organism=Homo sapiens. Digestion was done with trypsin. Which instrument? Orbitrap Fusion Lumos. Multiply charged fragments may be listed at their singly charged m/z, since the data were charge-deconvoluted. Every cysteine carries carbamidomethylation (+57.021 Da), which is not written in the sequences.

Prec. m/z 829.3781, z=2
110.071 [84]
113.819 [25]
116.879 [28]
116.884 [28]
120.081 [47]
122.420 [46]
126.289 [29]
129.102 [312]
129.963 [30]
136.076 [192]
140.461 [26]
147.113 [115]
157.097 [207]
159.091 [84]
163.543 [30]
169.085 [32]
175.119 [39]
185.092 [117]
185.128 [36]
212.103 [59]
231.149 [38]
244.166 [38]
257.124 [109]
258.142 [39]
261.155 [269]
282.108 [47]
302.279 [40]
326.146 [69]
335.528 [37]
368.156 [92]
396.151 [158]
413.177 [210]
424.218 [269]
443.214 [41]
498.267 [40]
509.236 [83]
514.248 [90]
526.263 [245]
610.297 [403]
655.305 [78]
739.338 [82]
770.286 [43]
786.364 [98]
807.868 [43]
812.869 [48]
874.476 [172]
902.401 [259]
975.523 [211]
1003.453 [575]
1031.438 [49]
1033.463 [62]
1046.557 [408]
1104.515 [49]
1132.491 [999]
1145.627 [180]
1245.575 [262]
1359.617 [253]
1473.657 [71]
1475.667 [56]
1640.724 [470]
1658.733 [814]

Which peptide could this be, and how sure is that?
SPNNLETYEWYNK
Certainty: firm
Other contenders: n/a

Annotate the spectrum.
129.102 [y1-H2O], 136.076 [imm(Y)], 147.113 [y1], 157.097 [a2], 159.091 [imm(W)], 185.092 [b2], 212.103 [int. PN], 261.155 [y2], 282.108 [b3-NH3], 326.146 [int. PNN], 396.151 [b4-NH3], 413.177 [b4], 424.218 [y3], 498.267 [a5], 509.236 [b5-NH3], 526.263 [b5], 610.297 [y4], 655.305 [b6], 739.338 [y5], 902.401 [y6], 1003.453 [y7], 1031.438 [b9-NH3], 1132.491 [y8], 1245.575 [y9], 1359.617 [y10], 1473.657 [y11]

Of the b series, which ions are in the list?
b2, b4, b5 and b6.